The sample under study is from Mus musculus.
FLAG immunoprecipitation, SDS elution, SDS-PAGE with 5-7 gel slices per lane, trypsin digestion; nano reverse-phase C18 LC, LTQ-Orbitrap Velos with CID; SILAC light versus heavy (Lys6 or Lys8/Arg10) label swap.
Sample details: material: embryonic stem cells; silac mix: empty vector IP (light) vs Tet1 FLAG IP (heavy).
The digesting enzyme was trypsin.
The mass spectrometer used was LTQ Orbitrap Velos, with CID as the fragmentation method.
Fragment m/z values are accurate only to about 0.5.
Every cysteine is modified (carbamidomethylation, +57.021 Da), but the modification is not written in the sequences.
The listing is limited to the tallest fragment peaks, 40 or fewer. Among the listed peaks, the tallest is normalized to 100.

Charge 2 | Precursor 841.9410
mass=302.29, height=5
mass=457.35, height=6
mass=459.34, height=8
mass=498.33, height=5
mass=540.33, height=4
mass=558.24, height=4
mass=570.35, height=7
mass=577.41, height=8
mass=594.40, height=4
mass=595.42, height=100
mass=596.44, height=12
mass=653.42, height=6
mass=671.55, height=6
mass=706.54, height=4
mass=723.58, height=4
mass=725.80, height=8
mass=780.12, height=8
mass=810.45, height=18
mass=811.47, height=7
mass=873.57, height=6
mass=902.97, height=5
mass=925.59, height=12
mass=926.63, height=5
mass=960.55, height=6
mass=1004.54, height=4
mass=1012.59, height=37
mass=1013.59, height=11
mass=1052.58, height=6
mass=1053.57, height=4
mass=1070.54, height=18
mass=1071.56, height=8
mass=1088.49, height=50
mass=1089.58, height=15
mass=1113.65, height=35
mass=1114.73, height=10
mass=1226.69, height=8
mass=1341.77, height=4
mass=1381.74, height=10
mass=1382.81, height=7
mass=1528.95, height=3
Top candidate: LDLDLTSDSQPPVFK[Label:13C(6)15N(2)]
Assignment confidence: 99%
Elemental formula: C69[13C]6H119N15[15N]2O26
Cleavages seen: 11 of 14
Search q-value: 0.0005
Protein: Transcription intermediary factor 1-beta (Trim28, Q62318)
Residues: 493-507
Species: Mus musculus
Order not fixed by the main ion series: L1-L3, P12-V13
What each peak is:
mass=302.29, height=5 "y2"
mass=457.35, height=6 "b4"
mass=459.34, height=8 "?"
mass=498.33, height=5 "y4"
mass=540.33, height=4 "?"
mass=558.24, height=4 "?"
mass=570.35, height=7 "b5"
mass=577.41, height=8 "y5-H2O"
mass=594.40, height=4 "?"
mass=595.42, height=100 "y5"
mass=596.44, height=12 "y5 M+1"
mass=653.42, height=6 "b6-H2O"
mass=671.55, height=6 "?"
mass=706.54, height=4 "y6-NH3"
mass=723.58, height=4 "y6"
mass=725.80, height=8 "?"
mass=780.12, height=8 "?"
mass=810.45, height=18 "y7"
mass=811.47, height=7 "y7 M+1"
mass=873.57, height=6 "b8"
mass=902.97, height=5 "?"
mass=925.59, height=12 "y8"
mass=926.63, height=5 "y8 M+1"
mass=960.55, height=6 "b9"
mass=1004.54, height=4 "?"
mass=1012.59, height=37 "y9"
mass=1013.59, height=11 "y9 M+1"
mass=1052.58, height=6 "?"
mass=1053.57, height=4 "?"
mass=1070.54, height=18 "b10-H2O"
mass=1071.56, height=8 "?"
mass=1088.49, height=50 "b10"
mass=1089.58, height=15 "b10 M+1"
mass=1113.65, height=35 "y10"
mass=1114.73, height=10 "y10 M+1"
mass=1226.69, height=8 "y11"
mass=1341.77, height=4 "y12"
mass=1381.74, height=10 "b13"
mass=1382.81, height=7 "b13 M+1"
mass=1528.95, height=3 "b14"